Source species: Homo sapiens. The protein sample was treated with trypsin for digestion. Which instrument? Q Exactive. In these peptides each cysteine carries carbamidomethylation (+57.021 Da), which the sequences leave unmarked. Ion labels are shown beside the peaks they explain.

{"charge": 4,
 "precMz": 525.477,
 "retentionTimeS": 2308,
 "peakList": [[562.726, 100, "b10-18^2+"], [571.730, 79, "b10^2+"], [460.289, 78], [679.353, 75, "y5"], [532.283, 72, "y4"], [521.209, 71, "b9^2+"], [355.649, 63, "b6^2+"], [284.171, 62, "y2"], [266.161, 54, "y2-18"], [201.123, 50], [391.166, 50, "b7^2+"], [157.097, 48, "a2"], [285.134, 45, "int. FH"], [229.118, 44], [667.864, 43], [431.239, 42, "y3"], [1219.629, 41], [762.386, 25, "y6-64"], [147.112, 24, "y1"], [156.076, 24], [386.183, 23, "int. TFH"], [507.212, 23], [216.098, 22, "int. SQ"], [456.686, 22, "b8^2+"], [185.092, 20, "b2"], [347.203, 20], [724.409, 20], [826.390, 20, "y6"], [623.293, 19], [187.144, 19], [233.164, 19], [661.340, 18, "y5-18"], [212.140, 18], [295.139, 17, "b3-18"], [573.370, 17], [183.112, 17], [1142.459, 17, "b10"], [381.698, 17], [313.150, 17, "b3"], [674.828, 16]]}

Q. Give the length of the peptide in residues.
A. It has 17 residues.

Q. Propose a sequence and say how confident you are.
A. PSQMEHAMETMM[+15.9949]FTFHK [90%]; PSQMEHAMETM[+15.9949]MFTFHK [5%]

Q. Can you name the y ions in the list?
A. y1, y2, y3, y4, y5 and y6.

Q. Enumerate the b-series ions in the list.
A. b2, b3, b6, b7, b8, b9 and b10.